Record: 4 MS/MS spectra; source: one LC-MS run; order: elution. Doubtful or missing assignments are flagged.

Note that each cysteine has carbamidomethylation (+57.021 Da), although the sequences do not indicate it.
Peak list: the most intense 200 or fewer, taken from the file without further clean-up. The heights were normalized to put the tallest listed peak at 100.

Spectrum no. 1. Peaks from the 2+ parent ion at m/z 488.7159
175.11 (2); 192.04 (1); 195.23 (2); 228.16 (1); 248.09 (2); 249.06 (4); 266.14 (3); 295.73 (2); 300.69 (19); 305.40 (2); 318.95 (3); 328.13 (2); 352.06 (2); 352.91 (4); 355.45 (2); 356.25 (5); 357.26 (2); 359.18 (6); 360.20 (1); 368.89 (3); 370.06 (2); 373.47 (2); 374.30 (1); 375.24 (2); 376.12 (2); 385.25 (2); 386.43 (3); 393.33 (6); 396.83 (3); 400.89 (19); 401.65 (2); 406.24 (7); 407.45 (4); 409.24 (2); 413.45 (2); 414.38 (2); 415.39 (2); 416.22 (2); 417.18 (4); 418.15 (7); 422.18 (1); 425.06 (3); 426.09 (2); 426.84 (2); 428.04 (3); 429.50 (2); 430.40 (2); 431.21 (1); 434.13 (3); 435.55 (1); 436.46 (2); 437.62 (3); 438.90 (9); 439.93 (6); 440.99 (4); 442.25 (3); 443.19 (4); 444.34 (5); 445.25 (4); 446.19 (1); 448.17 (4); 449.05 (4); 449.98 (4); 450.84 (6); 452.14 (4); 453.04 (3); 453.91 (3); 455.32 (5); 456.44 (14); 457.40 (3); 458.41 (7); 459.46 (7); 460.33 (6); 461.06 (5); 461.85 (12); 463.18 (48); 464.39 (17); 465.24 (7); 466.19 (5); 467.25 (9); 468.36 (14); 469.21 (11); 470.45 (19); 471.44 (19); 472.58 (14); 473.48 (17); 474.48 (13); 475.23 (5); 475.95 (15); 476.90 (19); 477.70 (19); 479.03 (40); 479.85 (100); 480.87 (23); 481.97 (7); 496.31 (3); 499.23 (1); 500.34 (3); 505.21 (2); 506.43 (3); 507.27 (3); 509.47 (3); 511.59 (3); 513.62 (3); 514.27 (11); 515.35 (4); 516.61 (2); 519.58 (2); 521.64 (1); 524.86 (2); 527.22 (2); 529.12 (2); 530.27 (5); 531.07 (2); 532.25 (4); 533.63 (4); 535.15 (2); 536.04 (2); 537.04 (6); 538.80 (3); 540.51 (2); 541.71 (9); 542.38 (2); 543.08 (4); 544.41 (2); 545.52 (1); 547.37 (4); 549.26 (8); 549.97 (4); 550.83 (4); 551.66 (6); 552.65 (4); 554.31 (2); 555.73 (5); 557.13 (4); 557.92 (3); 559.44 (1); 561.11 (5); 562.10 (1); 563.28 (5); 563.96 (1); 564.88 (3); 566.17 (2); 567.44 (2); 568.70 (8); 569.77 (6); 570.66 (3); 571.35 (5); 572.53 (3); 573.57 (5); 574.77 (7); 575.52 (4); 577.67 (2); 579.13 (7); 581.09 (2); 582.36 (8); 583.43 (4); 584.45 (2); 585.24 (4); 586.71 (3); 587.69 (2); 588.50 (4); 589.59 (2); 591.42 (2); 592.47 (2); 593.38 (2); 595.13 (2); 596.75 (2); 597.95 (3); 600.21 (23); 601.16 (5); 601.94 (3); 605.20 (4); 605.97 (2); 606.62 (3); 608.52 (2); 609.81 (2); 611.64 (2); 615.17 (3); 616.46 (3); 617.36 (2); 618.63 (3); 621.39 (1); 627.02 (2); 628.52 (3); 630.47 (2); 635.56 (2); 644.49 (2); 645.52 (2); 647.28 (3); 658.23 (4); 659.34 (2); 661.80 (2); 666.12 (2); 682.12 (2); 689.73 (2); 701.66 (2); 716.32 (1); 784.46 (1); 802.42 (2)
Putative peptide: [Formyl]-YGQHGSGSR (prob. 75%)
Explained peaks: b2+ (249.06); y6++ (300.69); y5+ (463.18); precursor-H2O++ (479.85); b4+ (514.27); b4+ isotope (515.35); y6+ (600.21); y6+ isotope (601.16); b6+ (658.23); b6+ isotope (659.34)

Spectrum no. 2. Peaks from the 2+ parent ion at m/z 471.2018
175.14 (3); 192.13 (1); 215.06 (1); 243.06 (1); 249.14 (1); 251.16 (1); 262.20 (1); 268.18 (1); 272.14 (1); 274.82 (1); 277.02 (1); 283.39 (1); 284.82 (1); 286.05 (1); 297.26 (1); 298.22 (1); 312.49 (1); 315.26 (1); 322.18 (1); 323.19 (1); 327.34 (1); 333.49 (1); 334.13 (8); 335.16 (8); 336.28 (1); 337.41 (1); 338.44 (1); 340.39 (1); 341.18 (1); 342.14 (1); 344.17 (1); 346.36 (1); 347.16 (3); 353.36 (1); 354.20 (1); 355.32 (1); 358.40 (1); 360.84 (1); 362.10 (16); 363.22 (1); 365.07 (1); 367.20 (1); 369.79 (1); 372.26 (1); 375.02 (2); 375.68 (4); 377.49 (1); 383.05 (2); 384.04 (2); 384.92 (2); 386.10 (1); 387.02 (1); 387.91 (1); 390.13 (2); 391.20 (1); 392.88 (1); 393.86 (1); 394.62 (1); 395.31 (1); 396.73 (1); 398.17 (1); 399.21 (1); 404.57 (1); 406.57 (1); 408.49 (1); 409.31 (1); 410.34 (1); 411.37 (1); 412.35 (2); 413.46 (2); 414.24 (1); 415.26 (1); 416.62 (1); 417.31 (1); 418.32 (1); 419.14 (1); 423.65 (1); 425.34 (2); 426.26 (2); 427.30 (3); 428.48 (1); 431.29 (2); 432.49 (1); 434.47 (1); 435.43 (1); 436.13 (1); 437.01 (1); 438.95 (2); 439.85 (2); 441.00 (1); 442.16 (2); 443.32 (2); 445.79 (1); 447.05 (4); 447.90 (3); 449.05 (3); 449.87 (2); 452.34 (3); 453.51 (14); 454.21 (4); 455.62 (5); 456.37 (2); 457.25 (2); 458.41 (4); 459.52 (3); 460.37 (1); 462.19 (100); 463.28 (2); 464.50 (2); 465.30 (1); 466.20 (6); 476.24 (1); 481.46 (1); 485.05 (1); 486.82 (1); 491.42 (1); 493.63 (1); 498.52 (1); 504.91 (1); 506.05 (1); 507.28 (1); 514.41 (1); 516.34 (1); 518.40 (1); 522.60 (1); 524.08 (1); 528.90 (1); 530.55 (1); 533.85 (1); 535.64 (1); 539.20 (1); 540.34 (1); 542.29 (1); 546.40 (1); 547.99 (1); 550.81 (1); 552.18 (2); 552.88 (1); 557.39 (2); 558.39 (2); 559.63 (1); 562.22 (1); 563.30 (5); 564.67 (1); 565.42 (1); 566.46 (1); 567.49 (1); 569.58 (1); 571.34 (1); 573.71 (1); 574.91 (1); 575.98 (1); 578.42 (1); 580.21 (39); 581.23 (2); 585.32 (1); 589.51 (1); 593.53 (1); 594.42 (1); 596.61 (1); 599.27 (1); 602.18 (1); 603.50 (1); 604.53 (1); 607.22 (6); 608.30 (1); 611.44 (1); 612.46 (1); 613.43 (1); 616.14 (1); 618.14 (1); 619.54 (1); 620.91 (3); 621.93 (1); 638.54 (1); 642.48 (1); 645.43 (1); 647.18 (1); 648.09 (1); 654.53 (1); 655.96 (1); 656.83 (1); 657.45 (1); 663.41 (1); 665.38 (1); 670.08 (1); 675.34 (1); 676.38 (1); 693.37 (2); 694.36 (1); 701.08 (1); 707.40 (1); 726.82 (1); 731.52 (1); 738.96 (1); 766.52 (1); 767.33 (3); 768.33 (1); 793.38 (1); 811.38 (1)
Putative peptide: [Formyl]-YGLNMCR (prob. 90%)
Explained peaks: y1+ (175.14); a3+ (334.13); y2+ (335.16); y5++ (347.16); b3+ (362.10); b3+ isotope (363.22); y6++ (375.68); precursor-H2O++ (462.19); y3+ (466.20); y4-NH3+ (563.30); y4+ (580.21); y4+ isotope (581.23); b5+ (607.22); b5+ isotope (608.30); b6+ (767.33); b6+ isotope (768.33)

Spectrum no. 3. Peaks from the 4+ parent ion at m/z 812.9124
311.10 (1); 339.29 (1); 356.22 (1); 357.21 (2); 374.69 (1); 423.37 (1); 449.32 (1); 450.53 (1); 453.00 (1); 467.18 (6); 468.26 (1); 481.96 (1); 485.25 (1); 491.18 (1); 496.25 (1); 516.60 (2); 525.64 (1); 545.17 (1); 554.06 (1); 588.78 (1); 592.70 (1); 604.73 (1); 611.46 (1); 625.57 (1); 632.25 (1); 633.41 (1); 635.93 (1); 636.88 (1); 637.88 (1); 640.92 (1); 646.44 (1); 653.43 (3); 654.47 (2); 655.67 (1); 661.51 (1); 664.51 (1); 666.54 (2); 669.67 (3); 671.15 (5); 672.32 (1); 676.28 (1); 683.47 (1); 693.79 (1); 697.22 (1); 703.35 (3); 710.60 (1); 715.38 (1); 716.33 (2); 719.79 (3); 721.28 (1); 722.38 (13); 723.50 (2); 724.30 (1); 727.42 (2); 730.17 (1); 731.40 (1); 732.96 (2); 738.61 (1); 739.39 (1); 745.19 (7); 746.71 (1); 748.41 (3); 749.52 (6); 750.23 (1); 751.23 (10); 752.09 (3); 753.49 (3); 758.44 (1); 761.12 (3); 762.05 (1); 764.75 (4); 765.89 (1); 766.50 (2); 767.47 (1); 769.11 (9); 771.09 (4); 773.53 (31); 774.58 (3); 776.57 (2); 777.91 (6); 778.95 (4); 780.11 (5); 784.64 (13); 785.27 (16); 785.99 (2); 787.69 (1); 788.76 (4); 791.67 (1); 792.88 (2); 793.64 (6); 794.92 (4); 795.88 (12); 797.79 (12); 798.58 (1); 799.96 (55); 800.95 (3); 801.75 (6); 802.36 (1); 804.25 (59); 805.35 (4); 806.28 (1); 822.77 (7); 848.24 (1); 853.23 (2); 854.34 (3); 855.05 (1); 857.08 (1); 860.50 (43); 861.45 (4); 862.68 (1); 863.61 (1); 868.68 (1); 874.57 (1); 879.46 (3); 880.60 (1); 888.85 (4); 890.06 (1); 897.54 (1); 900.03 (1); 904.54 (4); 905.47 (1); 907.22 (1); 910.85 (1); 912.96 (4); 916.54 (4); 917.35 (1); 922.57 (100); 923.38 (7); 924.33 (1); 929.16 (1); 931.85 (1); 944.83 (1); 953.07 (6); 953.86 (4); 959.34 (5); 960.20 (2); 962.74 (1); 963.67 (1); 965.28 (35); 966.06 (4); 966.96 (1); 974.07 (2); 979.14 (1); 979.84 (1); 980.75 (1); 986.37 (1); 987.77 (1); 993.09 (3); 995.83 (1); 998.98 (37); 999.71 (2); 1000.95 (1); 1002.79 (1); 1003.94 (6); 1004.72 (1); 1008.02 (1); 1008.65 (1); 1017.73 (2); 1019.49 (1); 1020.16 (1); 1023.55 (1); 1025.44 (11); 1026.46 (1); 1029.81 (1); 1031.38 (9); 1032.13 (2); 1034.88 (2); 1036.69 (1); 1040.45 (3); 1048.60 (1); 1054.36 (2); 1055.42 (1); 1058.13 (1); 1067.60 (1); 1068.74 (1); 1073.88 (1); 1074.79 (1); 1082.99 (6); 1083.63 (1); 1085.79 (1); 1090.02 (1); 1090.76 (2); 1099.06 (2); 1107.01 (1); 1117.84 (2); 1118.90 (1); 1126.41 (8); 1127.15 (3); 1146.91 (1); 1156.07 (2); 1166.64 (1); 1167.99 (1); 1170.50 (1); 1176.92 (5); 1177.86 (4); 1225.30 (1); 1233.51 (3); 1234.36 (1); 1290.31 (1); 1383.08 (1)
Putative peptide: [Formyl]-INTQWLLTSGTTEANAWKSTLVGHDTFTK (prob. 80%) / INT[Formyl]QWLLTSGTTEANAWKSTLVGHDTFTK (prob. 5%)
Explained peaks (top candidate): b3+ (357.21); b4-H2O+ (467.18); b4-H2O+ isotope (468.26); y20+++ (722.38); y6+ (748.41); y21+++ (751.23); b6+ or y22+++ (784.64); y14++ (795.88); y24+++ (860.50); y8+ (904.54); y8+ isotope (905.47); y25+++ (922.57); y17++ (953.07); y26+++ (965.28); y27+++ (998.98); y21++ (1126.41)

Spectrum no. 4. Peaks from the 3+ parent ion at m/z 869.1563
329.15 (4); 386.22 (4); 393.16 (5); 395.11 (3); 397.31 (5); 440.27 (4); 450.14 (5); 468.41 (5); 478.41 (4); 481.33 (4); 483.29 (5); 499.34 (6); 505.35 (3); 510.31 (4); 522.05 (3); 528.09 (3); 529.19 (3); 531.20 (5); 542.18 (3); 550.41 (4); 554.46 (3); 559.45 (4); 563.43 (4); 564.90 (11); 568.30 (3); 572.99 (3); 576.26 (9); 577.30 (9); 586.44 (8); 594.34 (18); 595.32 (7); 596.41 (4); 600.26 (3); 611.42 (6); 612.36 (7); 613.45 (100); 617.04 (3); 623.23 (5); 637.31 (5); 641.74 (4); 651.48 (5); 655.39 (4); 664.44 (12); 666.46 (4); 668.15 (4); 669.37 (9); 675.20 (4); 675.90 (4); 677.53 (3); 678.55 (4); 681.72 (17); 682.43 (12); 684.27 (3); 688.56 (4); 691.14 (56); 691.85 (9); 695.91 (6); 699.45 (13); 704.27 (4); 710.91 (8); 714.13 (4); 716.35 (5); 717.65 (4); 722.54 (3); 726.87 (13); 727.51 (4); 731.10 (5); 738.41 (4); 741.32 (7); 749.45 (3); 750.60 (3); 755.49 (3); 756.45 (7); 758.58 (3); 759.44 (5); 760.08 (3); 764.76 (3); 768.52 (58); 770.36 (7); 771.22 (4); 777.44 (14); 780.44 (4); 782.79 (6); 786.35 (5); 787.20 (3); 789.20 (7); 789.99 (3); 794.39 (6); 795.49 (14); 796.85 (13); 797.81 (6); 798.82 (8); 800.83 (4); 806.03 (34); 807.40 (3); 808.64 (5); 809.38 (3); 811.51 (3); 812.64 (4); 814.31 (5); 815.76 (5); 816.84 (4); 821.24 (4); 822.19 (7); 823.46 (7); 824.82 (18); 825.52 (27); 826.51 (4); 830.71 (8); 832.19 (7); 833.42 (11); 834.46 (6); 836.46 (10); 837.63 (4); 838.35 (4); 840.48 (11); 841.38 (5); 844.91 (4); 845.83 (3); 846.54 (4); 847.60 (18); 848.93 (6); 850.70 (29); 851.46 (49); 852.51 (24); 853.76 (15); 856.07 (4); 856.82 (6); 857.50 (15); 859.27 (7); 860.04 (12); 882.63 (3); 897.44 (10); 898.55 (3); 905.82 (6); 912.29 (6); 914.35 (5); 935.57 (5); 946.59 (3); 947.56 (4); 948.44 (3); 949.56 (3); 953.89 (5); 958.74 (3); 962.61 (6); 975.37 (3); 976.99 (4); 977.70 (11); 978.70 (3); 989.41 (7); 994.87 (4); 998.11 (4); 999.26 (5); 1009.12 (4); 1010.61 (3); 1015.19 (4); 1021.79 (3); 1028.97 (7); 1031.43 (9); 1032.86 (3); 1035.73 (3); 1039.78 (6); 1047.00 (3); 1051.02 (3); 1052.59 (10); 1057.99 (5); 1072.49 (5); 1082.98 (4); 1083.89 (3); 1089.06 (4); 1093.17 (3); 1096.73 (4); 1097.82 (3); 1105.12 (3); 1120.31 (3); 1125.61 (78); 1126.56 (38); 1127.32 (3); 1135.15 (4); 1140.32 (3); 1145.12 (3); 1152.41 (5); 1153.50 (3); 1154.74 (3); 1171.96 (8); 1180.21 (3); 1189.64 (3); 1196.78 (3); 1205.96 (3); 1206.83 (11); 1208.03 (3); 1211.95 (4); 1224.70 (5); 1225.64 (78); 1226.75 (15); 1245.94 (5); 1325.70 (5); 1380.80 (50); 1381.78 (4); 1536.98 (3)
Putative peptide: [Formyl]-IALALTAISLGTARPPPSMSAAGLAAR (prob. 85%)
Explained peaks: b4+ (397.31); b5+ (510.31); y12++ (564.90); y13++ (613.45); b7-H2O+ (664.44); b7+ (682.43); b14++ (691.14); y14++ (691.85); y8-NH3+ or y22+++ (699.45); y8+ (716.35); y15++ (726.87); y16-H2O++ (768.52); y16++ or b8-H2O+ (777.44); b8+ (795.49); y17++ (806.03); b17++ (836.46); y9+ (847.60); b10-H2O+ (977.70); b10-H2O+ isotope (978.70); y11+ (1031.43); b11+ (1052.59); a12+ (1125.61); b13+ (1224.70); y13+ (1225.64); y13+ isotope (1226.75); b14+ (1380.80)

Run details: Biological source: Homo sapiens. Experimental condition: strain: JVM-3; material: cells; treatment: Siglec-7-Fc bait; extract: streptavidin pull-down of proximity-biotinylated proteins. Peptides were produced with trypsin as the protease. Measured on LTQ Orbitrap Elite (CID). MS2 resolution: low (0.5 m/z tolerance).